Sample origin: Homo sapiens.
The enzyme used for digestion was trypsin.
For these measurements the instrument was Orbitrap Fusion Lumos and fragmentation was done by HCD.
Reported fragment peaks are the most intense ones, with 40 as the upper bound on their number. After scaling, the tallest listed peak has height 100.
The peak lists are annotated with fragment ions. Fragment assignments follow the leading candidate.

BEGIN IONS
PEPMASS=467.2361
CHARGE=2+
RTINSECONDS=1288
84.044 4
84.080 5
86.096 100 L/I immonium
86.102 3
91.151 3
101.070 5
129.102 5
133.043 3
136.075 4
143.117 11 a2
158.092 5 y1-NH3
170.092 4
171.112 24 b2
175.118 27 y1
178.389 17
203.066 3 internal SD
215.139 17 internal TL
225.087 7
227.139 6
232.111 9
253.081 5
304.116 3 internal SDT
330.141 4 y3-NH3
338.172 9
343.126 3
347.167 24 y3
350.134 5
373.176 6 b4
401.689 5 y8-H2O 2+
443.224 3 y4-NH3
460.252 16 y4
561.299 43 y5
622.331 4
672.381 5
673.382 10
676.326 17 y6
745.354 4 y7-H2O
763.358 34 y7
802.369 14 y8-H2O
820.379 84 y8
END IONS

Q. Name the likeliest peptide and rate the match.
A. LGSDTLGDR
Assignment confidence: very high, 99%

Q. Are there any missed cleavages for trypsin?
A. There are none.

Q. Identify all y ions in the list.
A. y1, y3, y4, y5, y6, y7 and y8.